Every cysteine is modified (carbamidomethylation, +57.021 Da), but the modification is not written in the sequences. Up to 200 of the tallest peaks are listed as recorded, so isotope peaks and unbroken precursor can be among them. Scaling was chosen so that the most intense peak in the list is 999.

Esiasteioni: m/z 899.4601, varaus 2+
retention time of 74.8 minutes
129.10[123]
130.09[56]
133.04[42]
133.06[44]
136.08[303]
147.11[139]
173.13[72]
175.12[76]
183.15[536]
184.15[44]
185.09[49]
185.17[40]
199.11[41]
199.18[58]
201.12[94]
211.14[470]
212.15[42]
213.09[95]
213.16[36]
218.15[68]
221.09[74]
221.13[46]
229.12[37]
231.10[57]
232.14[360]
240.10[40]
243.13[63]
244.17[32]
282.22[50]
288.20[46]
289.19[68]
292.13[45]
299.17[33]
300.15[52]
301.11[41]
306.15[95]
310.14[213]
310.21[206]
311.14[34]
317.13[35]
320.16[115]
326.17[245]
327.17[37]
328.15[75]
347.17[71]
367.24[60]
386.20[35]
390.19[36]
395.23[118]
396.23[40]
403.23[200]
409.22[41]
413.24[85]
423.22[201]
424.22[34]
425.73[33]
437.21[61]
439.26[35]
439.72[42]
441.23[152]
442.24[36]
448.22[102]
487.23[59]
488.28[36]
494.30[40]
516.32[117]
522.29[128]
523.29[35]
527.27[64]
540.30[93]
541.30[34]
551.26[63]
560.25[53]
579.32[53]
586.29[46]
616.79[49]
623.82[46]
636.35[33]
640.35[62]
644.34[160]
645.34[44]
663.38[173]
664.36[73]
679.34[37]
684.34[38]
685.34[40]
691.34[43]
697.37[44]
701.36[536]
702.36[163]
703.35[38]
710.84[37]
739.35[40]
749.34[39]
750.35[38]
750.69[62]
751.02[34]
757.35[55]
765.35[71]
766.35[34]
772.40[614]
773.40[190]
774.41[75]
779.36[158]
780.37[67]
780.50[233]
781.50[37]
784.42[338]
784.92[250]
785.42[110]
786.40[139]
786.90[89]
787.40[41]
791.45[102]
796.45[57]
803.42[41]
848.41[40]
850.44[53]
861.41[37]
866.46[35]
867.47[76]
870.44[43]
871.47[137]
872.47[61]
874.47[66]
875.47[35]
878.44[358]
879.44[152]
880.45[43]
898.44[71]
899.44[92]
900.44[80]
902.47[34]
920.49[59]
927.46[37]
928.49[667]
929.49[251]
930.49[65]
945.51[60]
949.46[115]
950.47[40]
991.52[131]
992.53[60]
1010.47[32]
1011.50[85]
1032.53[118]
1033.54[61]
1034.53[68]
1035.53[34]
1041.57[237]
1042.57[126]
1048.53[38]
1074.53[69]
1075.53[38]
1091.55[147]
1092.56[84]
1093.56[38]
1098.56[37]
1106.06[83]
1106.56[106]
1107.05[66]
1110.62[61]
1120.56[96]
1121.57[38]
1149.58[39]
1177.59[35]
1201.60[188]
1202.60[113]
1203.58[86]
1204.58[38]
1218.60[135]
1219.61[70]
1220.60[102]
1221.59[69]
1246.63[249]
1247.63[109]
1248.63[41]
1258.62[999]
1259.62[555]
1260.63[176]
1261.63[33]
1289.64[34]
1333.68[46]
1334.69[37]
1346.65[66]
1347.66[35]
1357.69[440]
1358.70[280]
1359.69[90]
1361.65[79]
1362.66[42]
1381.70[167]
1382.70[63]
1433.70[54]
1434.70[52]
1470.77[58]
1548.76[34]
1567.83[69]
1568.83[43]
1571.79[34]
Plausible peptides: {"ETPIVGCLGVAGPVTN[+0.9840]GR": 0.99}
Modifications: deamidation on N16
Calculated monoisotopic mass: 1796.9091 Da
Mass error: -1.9 ppm
Share of listed intensity explained: 53%
Bonds covered: 15 of 17
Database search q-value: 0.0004
Source protein: Glucokinase (GL50803_008826, E2RU42)
Taxon: Giardia intestinalis
Precursor neutral mass: 1796.906 Da
Peak identities: 1258.62 = y13 | 928.49 = y10 | 772.40 = y8 | 1259.62 = y13 M+1 | 183.15 = internal PI-CO | 701.36 = y7 | 211.14 = internal PI | 1357.69 = y14 | 232.14 = y2 | 784.42 = y16^2 | 1358.70 = y14 M+1 | 929.49 = y10 M+1 | 784.92 = y16^2 M+1 | 1041.57 = y11 | 310.14 = b3-H2O | 310.21 = internal PIV | 423.22 = b4-H2O | 773.40 = y8 M+1 | 1201.60 = y12 | 1260.63 = y13 M+2 | 702.36 = y7 M+1 | 644.34 = y6 | 441.23 = b4 | 871.47 = y9 | 522.29 = b5-H2O | 1042.57 = y11 M+1 | 1202.60 = y12 M+1 | 785.42 = y16^2 M+2 | 448.22 = y4 | 213.09 = b2-H2O | 201.12 = internal VT | 540.30 = b5 | 1359.69 = y14 M+2 | 175.12 = y1 | 328.15 = b3 | 173.13 = internal VT-CO | 347.17 = y3 | 1567.83 = y16 | 930.49 = y10 M+2 | 527.27 = internal PIVGC | 640.35 = internal PIVGCL | 872.47 = y9 M+1 | 367.24 = internal PIVG | 1470.77 = y15 | 231.10 = b2 | 757.35 = b7 | 579.32 = b6-H2O | 300.15 = a3 | 184.15 = internal PI-CO M+1 | 645.34 = y6 M+1 | 870.44 = b8 | 1568.83 = y16 M+1 | 133.04 = imm C(cam) | 212.15 = internal PI M+1 | 199.11 = internal TP | 739.35 = b7-H2O | 185.17 = internal IV-CO | 679.34 = y14^2 | 927.46 = b9 | 213.16 = internal IV | 442.24 = b4 M+1 | 523.29 = b5-H2O M+1 | 317.13 = internal VGC | 311.14 = b3-H2O M+1 | 424.22 = b4-H2O M+1 | 1261.63 = y13 M+3

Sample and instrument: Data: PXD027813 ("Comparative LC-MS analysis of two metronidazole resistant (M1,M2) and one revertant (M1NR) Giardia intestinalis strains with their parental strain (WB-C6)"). The specimen is from Giardia lamblia ATCC 50803. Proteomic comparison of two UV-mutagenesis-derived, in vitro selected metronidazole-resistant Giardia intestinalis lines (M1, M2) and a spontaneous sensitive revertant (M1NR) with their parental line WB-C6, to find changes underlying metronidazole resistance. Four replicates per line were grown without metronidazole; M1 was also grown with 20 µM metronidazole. Sample conditions: material: trophozoite cells; medium: TYI-S-33; strain: WB-C6; genotype: parental, metronidazole sensitive. Digestion enzyme: trypsin. Fragmentation was carried out by HCD, with Q Exactive Plus as the instrument.